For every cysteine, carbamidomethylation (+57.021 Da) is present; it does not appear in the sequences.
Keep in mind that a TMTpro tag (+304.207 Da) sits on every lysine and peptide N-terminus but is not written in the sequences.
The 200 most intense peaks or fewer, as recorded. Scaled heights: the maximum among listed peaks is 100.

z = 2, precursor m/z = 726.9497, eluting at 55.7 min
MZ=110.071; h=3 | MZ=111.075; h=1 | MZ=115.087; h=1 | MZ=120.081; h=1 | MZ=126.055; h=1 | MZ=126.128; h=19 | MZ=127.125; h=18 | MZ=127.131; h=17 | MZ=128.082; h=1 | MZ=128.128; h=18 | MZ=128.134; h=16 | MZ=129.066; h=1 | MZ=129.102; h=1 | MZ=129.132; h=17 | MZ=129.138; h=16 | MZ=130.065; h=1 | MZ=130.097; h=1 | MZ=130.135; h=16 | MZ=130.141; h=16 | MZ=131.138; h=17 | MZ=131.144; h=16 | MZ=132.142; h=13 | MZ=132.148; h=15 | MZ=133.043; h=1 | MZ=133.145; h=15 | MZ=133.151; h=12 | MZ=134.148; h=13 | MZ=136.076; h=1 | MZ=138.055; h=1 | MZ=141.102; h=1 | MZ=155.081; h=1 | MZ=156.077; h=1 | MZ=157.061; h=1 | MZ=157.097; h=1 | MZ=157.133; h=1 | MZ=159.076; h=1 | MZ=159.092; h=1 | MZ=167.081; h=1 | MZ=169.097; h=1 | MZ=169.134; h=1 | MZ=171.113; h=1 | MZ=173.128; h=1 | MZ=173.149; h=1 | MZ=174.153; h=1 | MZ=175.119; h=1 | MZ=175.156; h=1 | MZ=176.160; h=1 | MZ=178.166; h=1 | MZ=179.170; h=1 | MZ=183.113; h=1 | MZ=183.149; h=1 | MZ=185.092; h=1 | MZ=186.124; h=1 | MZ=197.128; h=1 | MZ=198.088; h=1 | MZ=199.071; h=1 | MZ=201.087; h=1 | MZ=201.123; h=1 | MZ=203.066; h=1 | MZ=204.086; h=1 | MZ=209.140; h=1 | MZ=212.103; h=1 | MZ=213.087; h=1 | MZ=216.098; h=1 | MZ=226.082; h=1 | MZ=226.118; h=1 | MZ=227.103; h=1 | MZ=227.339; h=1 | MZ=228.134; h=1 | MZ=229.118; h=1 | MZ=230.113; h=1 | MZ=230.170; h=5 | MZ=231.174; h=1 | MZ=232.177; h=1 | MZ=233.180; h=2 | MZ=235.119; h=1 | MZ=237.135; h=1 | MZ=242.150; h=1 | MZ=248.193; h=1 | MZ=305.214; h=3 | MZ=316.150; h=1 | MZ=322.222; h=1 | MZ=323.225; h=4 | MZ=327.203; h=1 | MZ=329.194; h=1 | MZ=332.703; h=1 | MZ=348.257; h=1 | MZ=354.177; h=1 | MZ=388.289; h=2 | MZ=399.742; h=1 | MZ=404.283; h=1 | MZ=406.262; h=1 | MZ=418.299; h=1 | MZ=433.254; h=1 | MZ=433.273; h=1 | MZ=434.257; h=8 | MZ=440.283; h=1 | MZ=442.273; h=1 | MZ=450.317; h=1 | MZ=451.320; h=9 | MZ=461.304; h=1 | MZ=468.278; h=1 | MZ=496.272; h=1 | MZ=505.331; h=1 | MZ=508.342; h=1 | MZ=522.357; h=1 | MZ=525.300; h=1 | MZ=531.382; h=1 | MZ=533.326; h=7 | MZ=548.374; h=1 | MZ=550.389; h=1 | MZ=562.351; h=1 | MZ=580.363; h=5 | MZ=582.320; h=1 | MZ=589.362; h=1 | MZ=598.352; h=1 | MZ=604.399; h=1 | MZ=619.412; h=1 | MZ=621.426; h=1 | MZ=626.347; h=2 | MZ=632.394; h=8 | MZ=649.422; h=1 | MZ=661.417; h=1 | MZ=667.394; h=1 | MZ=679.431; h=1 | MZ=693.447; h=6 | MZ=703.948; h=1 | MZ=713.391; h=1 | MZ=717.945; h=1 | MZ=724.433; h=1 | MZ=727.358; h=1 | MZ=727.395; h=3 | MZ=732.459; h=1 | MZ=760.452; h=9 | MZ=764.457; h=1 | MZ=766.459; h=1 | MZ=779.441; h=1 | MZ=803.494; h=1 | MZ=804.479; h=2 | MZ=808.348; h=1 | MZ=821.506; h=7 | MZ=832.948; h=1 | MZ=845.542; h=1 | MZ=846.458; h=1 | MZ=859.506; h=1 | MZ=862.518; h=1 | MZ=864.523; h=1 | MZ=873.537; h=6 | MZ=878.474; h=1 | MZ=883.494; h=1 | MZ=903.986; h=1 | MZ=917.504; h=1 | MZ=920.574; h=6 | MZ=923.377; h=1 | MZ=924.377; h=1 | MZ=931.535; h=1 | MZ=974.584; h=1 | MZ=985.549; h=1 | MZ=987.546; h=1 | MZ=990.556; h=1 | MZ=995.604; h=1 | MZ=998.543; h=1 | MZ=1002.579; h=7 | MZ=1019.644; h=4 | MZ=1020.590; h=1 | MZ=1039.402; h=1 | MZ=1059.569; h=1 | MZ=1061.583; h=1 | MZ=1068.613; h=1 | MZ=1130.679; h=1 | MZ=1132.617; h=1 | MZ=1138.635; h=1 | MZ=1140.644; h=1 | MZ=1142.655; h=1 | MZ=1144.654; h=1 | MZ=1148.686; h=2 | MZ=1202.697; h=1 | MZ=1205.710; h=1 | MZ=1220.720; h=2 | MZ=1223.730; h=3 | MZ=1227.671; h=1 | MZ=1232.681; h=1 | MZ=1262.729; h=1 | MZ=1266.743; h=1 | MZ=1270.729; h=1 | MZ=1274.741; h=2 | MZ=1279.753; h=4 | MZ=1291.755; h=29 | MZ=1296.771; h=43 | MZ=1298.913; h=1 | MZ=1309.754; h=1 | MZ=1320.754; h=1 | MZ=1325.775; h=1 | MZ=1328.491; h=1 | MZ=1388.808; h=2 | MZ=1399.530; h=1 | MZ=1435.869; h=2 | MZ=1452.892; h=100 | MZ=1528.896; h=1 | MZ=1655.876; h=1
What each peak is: 126.13 is tag reporter; 127.13 is tag reporter; 127.13 is tag reporter; 128.13 is tag reporter; 128.13 is tag reporter; 129.13 is tag reporter; 129.14 is tag reporter; 130.14 is tag reporter; 130.14 is tag reporter; 131.14 is tag reporter; 131.14 is tag reporter; 132.14 is tag reporter; 132.15 is tag reporter; 133.15 is tag reporter; 133.15 is tag reporter; 134.15 is tag reporter; 305.21 is tag ion; 327.20 is VVQ internal; 406.26 is a1; 434.26 is b1; 451.32 is y1; 505.33 is a2; 533.33 is b2; 562.35 is y2-H2O; 580.36 is y2; 604.40 is a3; 632.39 is b3; 693.45 is y3; 717.95 is p-H2O++; 732.46 is a4; 760.45 is b4; 803.49 is y4-H2O; 804.48 is y4-NH3; 821.51 is y4; 845.54 is a5; 873.54 is b5; 920.57 is y5; 974.58 is a6; 985.55 is b6-NH3; 1002.58 is b6; 1019.64 is y6; 1452.89 is p
Suggested sequence: EVVQLEK (prob. 0.99)
PTMs: only the fixed ones
Chemical formula: C53[13C]14H115N11[15N]4O19
Intensity explained: 74%
Cleavages seen: 6 of 6
From protein: Netrin receptor UNC5A (Unc5a, O08721)
Taxon: Rattus norvegicus
Order not fixed by the main ion series: none

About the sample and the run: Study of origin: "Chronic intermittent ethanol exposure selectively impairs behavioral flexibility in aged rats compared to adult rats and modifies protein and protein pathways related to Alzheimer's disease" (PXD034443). The sample derives from Rattus norvegicus. Conditions of this sample: material: hippocampus; time: young adult (8 weeks old at start); tmt mix: ethanol gavage and water gavage rats; fraction: 23. Protein cleavage by trypsin. The data come from Q Exactive HF.